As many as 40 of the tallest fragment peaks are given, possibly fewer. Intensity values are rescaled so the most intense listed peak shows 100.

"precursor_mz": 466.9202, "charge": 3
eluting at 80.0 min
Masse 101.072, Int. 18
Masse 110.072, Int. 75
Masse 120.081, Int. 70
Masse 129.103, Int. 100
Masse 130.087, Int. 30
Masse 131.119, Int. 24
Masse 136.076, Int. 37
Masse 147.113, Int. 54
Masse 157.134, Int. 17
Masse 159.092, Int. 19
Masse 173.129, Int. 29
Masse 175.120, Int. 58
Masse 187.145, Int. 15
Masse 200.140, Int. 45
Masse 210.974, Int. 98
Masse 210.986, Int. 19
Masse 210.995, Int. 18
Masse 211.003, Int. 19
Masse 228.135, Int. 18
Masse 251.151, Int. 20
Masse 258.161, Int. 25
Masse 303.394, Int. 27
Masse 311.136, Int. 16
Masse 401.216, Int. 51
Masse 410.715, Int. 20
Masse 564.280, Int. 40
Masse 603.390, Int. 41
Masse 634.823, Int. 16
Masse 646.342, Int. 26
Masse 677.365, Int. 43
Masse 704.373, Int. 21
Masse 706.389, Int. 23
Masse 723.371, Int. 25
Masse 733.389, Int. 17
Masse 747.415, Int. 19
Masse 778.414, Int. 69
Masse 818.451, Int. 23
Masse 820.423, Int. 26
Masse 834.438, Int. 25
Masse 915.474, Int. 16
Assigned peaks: 175.120 = y1; 401.216 = y3; 564.280 = y4; 677.365 = y5; 778.414 = y6; 915.474 = y7; 634.823 = y10-NH3²⁺; 704.373 = b6-H2O; 818.451 = b7-NH3; 101.072 = imm(Q); 110.072 = imm(H); 136.076 = imm(Y)
Proposed sequence: IQELHTLYPER
Conf.: 0.99
Other candidates: none
Molecular formula: C63H99N17O19
Share of listed intensity explained: 35%
Bond coverage: 6 of 10
Protein's organism: Drosophila melanogaster
Order not shown by the fragments: I1-L4, P9-E10

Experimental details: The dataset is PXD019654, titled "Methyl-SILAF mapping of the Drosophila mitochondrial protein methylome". Species: Drosophila melanogaster. Cleaved with trypsin. Fragmented by HCD.